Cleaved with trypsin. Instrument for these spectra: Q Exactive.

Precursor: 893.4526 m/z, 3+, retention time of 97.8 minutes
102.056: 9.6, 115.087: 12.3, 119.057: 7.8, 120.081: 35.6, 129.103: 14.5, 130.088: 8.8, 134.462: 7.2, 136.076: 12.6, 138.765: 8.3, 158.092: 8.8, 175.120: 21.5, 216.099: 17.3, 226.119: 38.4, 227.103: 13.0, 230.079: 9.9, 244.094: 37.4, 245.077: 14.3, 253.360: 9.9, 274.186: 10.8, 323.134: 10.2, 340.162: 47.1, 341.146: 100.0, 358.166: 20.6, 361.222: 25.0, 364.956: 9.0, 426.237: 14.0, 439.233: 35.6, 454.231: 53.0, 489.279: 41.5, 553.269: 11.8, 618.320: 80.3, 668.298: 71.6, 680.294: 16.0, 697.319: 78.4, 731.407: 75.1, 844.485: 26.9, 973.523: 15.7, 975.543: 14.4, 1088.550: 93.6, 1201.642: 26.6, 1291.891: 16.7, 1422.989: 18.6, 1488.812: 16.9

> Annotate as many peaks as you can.
341.146: b3+, 1088.550: y9+, 618.320: y5+, 697.319: b6+, 731.407: y6+, 668.298: int PQNVND, 454.231: int PENI, 340.162: int PQN, 489.279: y4+, 226.119: int PQ, 244.094: b2+, 439.233: int PQNV, 844.485: y7+, 1201.642: y10+, 361.222: y3+, 175.120: y1+, 216.099: a2+, 680.294: b6-NH3+, 973.523: y8+, 245.077: int DE, 227.103: int EP, 274.186: y2+, 323.134: b3-H2O+, 230.079: int ND, 102.056: E immonium, 158.092: y1-NH3+

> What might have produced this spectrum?
NEPENIPQNVNDLLDELIEQSVR (prob. 99%)

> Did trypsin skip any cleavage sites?
Zero.

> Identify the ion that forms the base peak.
For m/z 341.146, the assignment is b3+: the first 3 residues (NEP), charge 1+.